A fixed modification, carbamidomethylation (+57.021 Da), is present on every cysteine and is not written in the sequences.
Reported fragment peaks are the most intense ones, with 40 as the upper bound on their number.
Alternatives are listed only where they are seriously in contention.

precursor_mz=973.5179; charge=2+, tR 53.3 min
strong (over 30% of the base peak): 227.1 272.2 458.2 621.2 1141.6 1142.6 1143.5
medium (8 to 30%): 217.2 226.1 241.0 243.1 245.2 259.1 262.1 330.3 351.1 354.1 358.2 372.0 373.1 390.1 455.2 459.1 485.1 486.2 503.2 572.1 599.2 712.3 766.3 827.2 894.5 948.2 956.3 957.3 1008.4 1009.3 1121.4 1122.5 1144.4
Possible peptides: {"IIIDEQLINEDFIQSR": "99%"}
Molecular formula: C86H140N22O29 | Monoisotopic mass: 1945.0157 Da | Precursor error: +2.9 ppm | Bond coverage: 8 of 15 | Protein: Assimilatory nitrate reductase catalytic subunit (nasC, P42434) | Position in protein: 248-263 | Taxon: Bacillus subtilis | Measured neutral mass: 1945.021 Da | Order not shown by the fragments: I3-D4, E5-Q6, N9-F12, S15-R16
Annotated peaks: 227.1 b2, 262.1 y2, 372.0 y3-H2O, 373.1 y3-NH3, 390.1 y3, 455.2 b4, 485.1 y4-H2O, 486.2 y4-NH3, 503.2 y4, 712.3 b6, 1008.4 y8, 1121.4 y9

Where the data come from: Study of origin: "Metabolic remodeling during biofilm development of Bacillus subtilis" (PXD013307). Material from Bacillus subtilis subsp. subtilis NCIB 3610 = ATCC 6051 = DSM 10 was analysed. Sample details: strain: NCIB 3610; material: pellicle biofilm cells; time: 28 h. Peptides were generated by digestion with trypsin. Fragmented by HCD. Fragments were measured at unit resolution, so match them within 0.5 m/z.